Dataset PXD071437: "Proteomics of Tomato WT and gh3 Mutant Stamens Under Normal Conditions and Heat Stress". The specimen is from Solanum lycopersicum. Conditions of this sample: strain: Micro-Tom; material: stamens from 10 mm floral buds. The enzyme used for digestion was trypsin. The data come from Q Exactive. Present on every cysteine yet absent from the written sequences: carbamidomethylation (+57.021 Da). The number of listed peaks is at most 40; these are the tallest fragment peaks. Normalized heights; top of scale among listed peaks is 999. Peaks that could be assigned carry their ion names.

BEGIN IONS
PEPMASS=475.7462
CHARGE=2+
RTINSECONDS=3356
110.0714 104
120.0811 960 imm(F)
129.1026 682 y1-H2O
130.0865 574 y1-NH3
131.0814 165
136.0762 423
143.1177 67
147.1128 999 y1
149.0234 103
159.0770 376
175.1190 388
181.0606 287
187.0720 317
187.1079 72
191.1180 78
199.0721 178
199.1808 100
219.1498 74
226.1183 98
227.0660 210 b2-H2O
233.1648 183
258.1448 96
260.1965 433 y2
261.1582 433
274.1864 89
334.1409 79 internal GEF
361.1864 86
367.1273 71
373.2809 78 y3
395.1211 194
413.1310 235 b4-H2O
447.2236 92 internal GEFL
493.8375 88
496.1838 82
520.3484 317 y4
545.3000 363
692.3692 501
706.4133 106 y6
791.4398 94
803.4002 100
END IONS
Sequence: EDGEFLIK
Posterior probability: 99%
Modifications: none; Elemental formula: C43H67N9O15; Calculated monoisotopic mass: 949.4757 Da; Protein match: Urease accessory protein G (A0A3Q7F226)